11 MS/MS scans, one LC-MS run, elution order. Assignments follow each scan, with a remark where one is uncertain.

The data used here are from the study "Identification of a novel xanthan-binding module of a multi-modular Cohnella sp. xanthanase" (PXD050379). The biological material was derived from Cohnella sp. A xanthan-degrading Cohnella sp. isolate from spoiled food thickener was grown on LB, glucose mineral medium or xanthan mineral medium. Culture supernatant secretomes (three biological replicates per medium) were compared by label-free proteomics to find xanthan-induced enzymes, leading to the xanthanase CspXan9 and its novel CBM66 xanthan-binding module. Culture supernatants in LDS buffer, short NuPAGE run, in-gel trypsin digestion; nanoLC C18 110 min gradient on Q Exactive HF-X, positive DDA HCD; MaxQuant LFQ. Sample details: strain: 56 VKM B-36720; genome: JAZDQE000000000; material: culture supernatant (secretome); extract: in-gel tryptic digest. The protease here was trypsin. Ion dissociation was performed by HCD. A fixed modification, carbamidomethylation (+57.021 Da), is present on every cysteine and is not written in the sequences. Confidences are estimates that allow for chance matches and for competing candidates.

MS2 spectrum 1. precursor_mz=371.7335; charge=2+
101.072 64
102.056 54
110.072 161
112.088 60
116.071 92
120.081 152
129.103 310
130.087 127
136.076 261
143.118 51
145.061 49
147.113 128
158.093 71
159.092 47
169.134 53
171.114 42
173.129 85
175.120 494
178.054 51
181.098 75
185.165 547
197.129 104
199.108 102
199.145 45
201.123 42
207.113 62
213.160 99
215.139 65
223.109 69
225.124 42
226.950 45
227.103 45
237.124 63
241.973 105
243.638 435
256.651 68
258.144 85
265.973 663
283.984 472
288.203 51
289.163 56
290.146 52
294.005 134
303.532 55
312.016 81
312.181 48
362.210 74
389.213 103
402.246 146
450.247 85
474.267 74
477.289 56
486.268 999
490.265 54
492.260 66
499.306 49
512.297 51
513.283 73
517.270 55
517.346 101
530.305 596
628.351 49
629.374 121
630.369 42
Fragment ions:
y1 175.120
y2 289.163
y3 402.246
y5 530.305
y6 629.374
b2 213.160
y1-NH3 158.093
y5-NH3 513.283
a2 185.165
immonium R-NH3 112.088
Shortlist:
1. LVGAINR | 65%
2. IVGGQLR | 5%
Another sequence also explains some of the peaks.

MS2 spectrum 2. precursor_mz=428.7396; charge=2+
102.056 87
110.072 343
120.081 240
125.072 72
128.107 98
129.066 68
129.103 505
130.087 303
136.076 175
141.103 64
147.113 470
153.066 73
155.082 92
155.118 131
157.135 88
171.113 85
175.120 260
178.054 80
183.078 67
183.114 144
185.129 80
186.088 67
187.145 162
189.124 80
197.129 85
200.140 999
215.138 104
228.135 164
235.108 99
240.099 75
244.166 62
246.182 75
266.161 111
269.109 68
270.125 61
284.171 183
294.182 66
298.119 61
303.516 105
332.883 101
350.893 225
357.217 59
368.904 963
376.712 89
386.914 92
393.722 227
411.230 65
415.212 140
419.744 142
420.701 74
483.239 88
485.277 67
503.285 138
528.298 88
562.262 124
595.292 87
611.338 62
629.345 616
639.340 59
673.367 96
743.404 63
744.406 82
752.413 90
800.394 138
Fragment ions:
y1 147.113
y2 284.171
y3 415.212
y4 528.298
y5 629.345
b2 228.135
y1-H2O 129.103
y1-NH3 130.087
y2-H2O 266.161
y5-H2O 611.338
a2 200.140
TIMH internal 483.239
immonium H 110.072
Shortlist:
1. NITIMHK | 95%
Mods: none
Calculated mass: 855.4637 Da
Precursor mass error: +1.2 ppm

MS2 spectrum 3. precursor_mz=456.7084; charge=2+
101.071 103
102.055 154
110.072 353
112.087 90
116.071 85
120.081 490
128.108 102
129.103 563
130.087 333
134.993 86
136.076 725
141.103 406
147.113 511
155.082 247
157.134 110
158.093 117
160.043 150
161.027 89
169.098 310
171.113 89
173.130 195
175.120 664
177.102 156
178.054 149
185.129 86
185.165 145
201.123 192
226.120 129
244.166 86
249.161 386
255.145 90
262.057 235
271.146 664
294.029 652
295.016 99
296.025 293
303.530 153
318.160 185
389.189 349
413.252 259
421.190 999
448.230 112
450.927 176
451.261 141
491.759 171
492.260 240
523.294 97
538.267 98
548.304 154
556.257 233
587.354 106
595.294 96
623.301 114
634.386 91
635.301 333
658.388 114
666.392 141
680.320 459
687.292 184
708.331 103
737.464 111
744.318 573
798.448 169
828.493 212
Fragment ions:
y1 175.120
y4 556.257
y5 687.292
y6 744.318
y7++ 421.190
b2 169.098
b3 226.120
y1-NH3 158.093
y4-CH4SO 492.260
y5-CH4SO 623.301
y6-CH4SO 680.320
y7-CH4SO++ 389.189
a2 141.103
immonium R-NH3 112.087
immonium F 120.081
Shortlist:
1. APGMSFM(+15.99)R | 80%

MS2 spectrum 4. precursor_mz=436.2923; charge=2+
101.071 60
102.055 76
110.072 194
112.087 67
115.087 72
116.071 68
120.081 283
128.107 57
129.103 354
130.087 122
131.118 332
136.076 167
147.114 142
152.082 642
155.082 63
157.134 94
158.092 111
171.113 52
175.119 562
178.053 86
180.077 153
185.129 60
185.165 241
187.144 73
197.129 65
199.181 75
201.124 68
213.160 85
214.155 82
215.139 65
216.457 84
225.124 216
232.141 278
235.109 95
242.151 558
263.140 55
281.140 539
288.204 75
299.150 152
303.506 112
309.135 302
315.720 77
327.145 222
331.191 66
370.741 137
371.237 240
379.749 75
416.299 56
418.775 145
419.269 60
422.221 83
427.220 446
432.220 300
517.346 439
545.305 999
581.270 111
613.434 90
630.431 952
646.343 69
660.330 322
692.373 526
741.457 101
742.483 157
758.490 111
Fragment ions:
y1 175.119
y3 416.299
y4 517.346
y5 630.431
y5++ 315.720
y6 758.490
y6++ 379.749
b2 242.151
y1-NH3 158.092
y6-NH3 741.457
y6-H2O++ 370.741
y6-NH3++ 371.237
b2-NH3 225.124
a2 214.155
immonium Q 101.071
immonium R-NH3 112.087
Shortlist:
1. LQITLKR | 85%
Mods: none
Calculated mass: 870.5651 Da
Precursor mass error: +5.7 ppm
From protein: Large ribosomal subunit protein uL30 (rpmD, A0ABT6T9A9)
Residues: 4-10

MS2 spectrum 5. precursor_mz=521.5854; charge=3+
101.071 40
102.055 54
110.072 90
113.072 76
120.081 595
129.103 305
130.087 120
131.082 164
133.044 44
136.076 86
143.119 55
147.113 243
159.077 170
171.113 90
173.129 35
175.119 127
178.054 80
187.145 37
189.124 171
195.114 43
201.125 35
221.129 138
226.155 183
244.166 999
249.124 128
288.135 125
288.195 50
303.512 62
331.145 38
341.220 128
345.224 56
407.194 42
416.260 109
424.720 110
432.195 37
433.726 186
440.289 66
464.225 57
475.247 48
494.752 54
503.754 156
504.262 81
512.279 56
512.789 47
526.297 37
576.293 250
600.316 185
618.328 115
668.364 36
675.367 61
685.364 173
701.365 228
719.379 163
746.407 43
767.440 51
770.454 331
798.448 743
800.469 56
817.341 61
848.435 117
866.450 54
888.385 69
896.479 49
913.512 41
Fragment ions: -
Shortlist: no peptide assigned

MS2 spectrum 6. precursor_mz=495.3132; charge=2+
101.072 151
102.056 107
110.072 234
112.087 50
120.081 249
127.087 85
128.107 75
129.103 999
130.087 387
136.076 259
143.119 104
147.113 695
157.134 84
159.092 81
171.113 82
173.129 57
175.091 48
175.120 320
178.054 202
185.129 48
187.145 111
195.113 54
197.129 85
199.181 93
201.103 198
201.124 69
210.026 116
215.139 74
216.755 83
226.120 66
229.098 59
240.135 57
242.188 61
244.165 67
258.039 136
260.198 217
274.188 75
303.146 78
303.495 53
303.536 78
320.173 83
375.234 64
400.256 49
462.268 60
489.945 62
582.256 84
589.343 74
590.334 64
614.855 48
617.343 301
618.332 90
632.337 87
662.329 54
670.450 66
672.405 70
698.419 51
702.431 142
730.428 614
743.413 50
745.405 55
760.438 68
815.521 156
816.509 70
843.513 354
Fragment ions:
y1 147.113
y2 260.198
y6 670.450
b2 320.173
b5 617.343
b6 730.428
b7 843.513
y1-H2O 129.103
y1-NH3 130.087
y2-H2O 242.188
b2-NH3 303.146
a6 702.431
a7 815.521
immonium R-NH3 112.087
immonium Y 136.076
Shortlist:
1. YRPSILLK | 55%

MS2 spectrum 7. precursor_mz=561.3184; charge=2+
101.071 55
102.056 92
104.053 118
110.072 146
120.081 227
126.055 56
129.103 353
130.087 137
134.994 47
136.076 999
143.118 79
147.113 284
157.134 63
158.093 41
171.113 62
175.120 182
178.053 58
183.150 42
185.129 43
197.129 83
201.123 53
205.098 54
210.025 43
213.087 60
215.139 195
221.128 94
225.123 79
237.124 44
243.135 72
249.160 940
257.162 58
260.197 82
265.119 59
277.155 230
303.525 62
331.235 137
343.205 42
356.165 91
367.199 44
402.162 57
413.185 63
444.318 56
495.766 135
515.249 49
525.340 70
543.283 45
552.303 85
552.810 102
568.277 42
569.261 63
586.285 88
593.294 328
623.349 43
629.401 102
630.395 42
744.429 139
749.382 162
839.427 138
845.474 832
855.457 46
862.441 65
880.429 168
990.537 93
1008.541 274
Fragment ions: -
Shortlist: unidentified

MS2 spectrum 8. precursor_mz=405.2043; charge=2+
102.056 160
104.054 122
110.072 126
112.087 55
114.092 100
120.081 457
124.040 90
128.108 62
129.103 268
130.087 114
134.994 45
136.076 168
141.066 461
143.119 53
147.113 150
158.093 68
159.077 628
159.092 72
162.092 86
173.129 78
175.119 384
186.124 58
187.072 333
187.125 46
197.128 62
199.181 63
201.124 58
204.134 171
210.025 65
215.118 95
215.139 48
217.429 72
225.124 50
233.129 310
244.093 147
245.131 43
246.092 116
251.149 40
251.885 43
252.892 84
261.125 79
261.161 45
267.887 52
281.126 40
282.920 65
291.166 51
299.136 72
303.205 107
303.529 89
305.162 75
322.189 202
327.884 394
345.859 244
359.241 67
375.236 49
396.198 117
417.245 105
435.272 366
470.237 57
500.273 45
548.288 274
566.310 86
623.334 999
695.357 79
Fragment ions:
y1 175.119
y2 322.189
y3 435.272
y4 566.310
y5 623.334
b2 187.072
b3 244.093
y1-NH3 158.093
y2-NH3 305.162
a2 159.077
precursor-H2O++ 396.198
ML internal 245.131
LF internal 261.161
immonium E 102.056
immonium M 104.054
immonium R-NH3 112.087
immonium F 120.081
Shortlist:
1. GEGMLFR | 80%

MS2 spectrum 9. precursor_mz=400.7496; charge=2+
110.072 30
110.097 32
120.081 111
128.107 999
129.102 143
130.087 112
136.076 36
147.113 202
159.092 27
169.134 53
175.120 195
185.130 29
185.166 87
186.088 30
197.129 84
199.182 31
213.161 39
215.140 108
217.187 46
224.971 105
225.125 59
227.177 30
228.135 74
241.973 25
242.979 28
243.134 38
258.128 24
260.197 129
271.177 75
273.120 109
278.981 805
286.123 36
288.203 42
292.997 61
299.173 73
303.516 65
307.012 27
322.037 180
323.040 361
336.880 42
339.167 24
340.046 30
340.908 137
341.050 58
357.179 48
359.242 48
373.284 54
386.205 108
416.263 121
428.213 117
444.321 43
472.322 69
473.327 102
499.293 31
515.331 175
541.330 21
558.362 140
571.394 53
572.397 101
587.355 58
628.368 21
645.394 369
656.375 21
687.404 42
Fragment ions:
y1 147.113
y2 260.197
y3 373.284
y4 444.321
y7 687.404
b3 228.135
b4 357.179
b5 428.213
y1-H2O 129.102
y1-NH3 130.087
b4-H2O 339.167
Shortlist:
1. LGGEAILK | 90%
Mods: none
Calculated mass: 799.4804 Da
Precursor mass error: +5.4 ppm
From protein: Extracellular solute-binding protein (KB449_25860, A0ABT6TNL4)
Residues: 557-564

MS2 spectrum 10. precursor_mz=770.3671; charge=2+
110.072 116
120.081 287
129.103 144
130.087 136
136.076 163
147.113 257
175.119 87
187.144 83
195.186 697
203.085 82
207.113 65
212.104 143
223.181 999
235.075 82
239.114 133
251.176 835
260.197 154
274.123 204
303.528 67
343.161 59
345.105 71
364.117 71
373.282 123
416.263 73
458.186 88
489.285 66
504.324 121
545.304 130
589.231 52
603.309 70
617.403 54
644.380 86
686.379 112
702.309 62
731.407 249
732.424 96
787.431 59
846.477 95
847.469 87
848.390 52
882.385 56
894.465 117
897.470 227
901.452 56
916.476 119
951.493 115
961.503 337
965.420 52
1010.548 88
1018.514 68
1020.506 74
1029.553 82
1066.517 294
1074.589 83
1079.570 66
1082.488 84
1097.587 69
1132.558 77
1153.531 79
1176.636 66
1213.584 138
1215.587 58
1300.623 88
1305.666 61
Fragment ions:
y1 175.119
y5 603.309
y7 787.431
y8 916.476
y9 1029.553
y10 1176.636
y11 1305.666
b2 235.075
b3 364.117
immonium F 120.081
Shortlist:
1. SM(+15.99)EFIEALGEIER | 80%

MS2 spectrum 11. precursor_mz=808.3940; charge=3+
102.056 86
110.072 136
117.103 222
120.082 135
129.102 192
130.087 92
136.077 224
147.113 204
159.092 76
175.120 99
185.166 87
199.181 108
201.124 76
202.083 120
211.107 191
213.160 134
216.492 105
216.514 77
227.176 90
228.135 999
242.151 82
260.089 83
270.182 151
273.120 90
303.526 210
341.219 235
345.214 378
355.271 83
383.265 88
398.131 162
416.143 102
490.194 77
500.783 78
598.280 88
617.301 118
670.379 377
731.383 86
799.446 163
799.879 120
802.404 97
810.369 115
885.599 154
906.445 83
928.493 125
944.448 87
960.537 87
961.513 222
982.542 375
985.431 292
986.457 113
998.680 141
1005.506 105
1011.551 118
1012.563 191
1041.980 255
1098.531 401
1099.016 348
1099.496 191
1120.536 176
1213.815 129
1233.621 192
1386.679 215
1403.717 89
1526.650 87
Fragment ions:
y1 147.113
y3 345.214
y6 670.379
y12 1386.679
y17++ 985.431
y18++ 1041.980
y19++ 1098.531
b2 228.135
b3 341.219
y1-H2O 129.102
y1-NH3 130.087
b2-NH3 211.107
immonium E 102.056
immonium H 110.072
immonium F 120.082
Shortlist:
1. VQILSDDEHPELDFDPLDPTK | 90%
Mods: none
Calculated mass: 2422.1540 Da
Precursor mass error: +2.5 ppm
From protein: Catalase (KB449_27805, A0ABT6TPJ9)
Residues: 281-301